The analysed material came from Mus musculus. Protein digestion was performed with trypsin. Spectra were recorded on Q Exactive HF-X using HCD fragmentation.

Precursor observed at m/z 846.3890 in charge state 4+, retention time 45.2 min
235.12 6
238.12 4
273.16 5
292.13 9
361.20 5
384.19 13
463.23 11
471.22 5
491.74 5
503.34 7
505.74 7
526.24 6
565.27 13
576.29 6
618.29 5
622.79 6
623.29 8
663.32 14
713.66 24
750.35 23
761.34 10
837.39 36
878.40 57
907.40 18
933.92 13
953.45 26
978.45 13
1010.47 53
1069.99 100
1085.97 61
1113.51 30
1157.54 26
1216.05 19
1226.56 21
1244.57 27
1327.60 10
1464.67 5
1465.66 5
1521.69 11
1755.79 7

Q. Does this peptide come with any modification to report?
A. No, none.

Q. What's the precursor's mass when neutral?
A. 3381.527 Da, where the mass equals 4 times (m/z − 1.00728).

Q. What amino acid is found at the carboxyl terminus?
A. Arginine (R)

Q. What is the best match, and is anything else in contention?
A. FGSPHADQLGFSPSAQPHGHTFNQSSSSQWR [very strong, 99%]

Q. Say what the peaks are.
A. 361.20 = y2 +WR | 576.29 = y4 +SQ | 663.32 = y5 +S | 750.35 = y6 +S | 837.39 = y7 +S | 1226.56 = y10 +FNQ | 1327.60 = y11 +T | 1521.69 = y13 +GH | 1755.79 = y15 +PH | 878.40 = y15^2 | 1069.99 = y19^2 | 713.66 = y19^3 | 1113.51 = y20^2 +S | 292.13 = b3 +FGS | 526.24 = b5 +PH | 953.45 = b9 | 1010.47 = b10 +G | 505.74 = b10^2 | 1157.54 = b11 +F | 1244.57 = b12 +S | 622.79 = b12^2 | 933.92 = y16-NH3^2 | 235.12 = int. PH | 384.19 = int. PSAQ | 623.29 = b12^2 iso1

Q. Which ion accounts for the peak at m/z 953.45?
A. The peak at m/z 953.45 comes from b9, that is, the first 9 residues (FGSPHADQL), charge 1+.

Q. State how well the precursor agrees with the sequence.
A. Compared with the calculated m/z (846.3898), the error amounts to -0.9 ppm.